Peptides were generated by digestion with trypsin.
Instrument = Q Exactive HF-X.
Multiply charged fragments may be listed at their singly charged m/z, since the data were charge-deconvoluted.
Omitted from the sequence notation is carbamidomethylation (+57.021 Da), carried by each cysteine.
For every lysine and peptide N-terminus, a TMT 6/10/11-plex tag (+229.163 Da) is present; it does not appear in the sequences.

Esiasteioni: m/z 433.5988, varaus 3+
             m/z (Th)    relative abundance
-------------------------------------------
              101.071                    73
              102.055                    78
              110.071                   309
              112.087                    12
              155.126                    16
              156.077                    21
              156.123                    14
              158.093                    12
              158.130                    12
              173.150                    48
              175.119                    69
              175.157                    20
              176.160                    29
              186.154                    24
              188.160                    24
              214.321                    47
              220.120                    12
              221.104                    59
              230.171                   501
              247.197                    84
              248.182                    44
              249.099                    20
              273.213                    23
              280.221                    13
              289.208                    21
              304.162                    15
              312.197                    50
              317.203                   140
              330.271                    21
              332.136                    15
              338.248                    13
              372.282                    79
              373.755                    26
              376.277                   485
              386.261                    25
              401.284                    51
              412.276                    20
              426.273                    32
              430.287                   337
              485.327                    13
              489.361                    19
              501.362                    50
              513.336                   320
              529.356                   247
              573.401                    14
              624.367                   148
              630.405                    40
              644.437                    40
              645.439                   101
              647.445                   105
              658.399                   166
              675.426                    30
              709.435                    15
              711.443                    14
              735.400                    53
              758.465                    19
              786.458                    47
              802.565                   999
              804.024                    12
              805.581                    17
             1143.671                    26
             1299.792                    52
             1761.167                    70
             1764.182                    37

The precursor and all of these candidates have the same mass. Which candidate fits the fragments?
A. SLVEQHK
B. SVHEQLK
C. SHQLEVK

It is A, SLVEQHK. In terms of matched b and y ions, the counts are 7 for A, 3 for B and 2 for C.

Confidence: 0.99
Annotated peaks: 230.171 is whole tag, 376.277 is y(1), 430.287 is b(2), 513.336 is y(2), 110.071 is immonium H, 529.356 is b(3), 658.399 is b(4), 624.367 is y(3)-NH3, 317.203 is b(1), 102.055 is immonium E, 101.071 is immonium Q, 501.362 is a(3), 786.458 is b(5), 630.405 is a(4), 289.208 is a(1), 412.276 is b(2)-H2O, 758.465 is a(5)